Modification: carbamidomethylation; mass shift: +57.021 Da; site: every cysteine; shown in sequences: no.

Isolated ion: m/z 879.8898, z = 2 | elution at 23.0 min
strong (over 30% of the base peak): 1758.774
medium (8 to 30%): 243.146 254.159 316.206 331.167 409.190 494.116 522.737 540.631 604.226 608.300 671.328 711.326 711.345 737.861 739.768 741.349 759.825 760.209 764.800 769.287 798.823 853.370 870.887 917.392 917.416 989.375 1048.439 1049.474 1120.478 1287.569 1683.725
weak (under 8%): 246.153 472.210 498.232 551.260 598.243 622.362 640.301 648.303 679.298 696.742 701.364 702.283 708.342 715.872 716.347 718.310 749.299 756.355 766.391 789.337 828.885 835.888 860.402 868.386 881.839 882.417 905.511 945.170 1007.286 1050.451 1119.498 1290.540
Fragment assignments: y2 at 246.153; b5 at 472.210; b7 at 640.301; b8 at 711.326; y6 at 718.310; y7 at 789.337; y8 at 860.402; precursor-H2O^2 at 870.887; y9 at 917.416; y10 at 1048.439; y11 at 1119.498; y13 at 1287.569; precursor at 1758.774
Putative peptide: ELGGDPAAMGAANDQDAR (probable)
Mods: none; Theoretical neutral mass: 1757.7639 Da; Precursor mass error: +0.7 ppm; Intensity explained: 34%; Bonds covered: 8 of 17; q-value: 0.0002; Organism: Caulobacter vibrioides; Stretches of unproven order: E1-D5, P6-A7, N13-D16, A17-R18

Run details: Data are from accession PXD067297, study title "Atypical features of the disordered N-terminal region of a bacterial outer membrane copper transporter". The sample derives from Caulobacter vibrioides NA1000. Recorded for this sample: strain: NA1000; medium: PYE. Digestion was done with trypsin. Acquired on timsTOF Pro.